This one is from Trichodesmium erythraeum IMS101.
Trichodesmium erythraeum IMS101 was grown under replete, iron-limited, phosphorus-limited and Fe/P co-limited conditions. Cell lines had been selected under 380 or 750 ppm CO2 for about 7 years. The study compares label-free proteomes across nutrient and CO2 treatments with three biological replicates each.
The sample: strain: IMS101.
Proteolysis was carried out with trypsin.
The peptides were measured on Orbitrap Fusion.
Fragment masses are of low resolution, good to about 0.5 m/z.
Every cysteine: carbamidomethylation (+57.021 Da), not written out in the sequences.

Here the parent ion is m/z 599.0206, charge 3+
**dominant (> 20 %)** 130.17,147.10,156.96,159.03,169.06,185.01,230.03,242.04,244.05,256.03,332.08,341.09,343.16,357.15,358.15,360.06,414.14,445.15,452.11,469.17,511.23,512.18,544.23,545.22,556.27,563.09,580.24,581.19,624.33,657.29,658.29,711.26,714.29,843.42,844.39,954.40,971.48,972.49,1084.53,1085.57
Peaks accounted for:
| m/z | ion |
|---|---|
| 147.10 | y1 +K |
| 357.15 | y3 +PI |
| 556.27 | y5 +AK |
| 657.29 | y6 +T |
| 843.42 | y7 +W |
| 971.48 | y8 +Q |
| 1084.53 | y9 +L |
| 714.29 | y12++ +TQI |
| 185.01 | b2 +SP |
| 256.03 | b3 +A |
| 711.26 | b7 |
| 242.04 | y2-H2O |
| 452.11 | b5-H2O |
| 580.24 | b6-H2O |
| 156.96 | a2 |
| 341.09 | a4 |
| 159.03 | imm W |
| 358.15 | y3 13C |
| 844.39 | y7 13C |
| 972.49 | y8 13C |
Matches:
#1 SPALTQILQWTAKPIK (99%)
Formula: C84H139N21O22
Mass error: -0.2 ppm
Bonds covered: 10 of 15
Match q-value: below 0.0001
Protein match: Cytochrome P450 (Tery_0181, Q11A02)
Protein positions: 9-24
Measured neutral mass: 1794.040 Da